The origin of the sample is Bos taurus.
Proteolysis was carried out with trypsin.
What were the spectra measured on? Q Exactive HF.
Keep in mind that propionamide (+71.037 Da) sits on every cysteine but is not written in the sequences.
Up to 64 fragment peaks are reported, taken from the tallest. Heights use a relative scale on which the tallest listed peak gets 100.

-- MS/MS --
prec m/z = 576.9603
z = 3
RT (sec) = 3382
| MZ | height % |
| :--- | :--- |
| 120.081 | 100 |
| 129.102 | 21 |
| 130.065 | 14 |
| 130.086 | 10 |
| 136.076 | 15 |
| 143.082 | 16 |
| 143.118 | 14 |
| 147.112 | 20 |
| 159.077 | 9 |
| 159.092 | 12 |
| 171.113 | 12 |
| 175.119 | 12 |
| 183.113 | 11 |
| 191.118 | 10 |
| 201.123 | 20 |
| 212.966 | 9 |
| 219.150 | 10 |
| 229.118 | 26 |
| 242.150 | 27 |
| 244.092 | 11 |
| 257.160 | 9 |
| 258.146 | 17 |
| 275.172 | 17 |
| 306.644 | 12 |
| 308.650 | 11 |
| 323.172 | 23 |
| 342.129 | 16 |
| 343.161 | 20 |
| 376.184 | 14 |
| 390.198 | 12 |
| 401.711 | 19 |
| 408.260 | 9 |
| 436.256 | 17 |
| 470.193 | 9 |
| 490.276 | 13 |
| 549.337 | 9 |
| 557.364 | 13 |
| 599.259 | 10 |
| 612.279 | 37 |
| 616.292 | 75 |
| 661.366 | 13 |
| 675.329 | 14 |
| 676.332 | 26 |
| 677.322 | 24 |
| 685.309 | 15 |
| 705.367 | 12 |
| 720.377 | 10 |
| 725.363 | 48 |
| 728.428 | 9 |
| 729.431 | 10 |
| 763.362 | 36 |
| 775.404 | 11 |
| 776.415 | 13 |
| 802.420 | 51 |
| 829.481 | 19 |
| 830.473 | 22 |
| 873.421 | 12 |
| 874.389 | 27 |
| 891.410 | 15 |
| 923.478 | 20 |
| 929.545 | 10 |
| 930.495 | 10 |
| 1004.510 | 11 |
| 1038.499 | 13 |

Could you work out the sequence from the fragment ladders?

The precursor ion at m/z 576.9603 carries charge 3+, so its neutral mass is 1727.859 Da.

y ions, from the C-terminus, starting at water plus a proton (19.018):
y1 147.112: +128.094 = K
y2 275.172: +128.060 = Q
y3 390.198: +115.026 = D
y5 616.292: +226.094 = a mass that would fit E + P
y6 763.362: +147.070 = F
y7 891.410: +128.048 = Q
y8 1004.510: +113.100 = L/I
Taking the last y ion from MH+ leaves 724.36 = a gap that this step does not resolve

Here is the b series, read from the N-terminus and starting from a proton (1.007):
b2 143.082: +142.075 = perhaps A + A
b 612.279: +469.197 = a gap that this step does not resolve
b 725.363: +113.084 = L/I

Reading, N- to C-terminus: [142.075][469.197]LLQF[226.094]DQK (unresolved stretches are given as masses). I and L are not distinguished.

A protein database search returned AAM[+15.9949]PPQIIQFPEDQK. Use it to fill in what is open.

- AA: calculated 142.074, observed 142.075
- M[+15.9949]PPQ: calculated 469.200, observed 469.197
- PE: calculated 226.095, observed 226.094
Its calculated mass is 1727.855 Da, and the precursor gives 1727.859.

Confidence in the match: 99%
Peak identities: [(147.112, "y1"), (275.172, "y2"), (390.198, "y3"), (616.292, "y5"), (308.650, "y5++"), (763.362, "y6"), (891.410, "y7"), (1004.510, "y8"), (720.377, "y12++"), (143.082, "b2"), (612.279, "b6"), (725.363, "b7"), (129.102, "y1-H2O"), (130.086, "y1-NH3"), (257.160, "y2-H2O"), (258.146, "y2-NH3"), (599.259, "y5-NH3"), (874.389, "y7-NH3"), (323.172, "b4-CH4SO"), (661.366, "b7-CH4SO"), (242.150, "internal-QI"), (244.092, "internal-DQ"), (342.129, "internal-PED"), (436.256, "internal-PPQI"), (549.337, "internal-PPQII"), (120.081, "imm(F)")]
Probable second peptide in the scan: VDQVQDIVTGNPTVIK, charge 3, m/z 575.98; its peaks: b3 343.161, y5 557.364, b6 685.309, y7 728.428, y8 829.481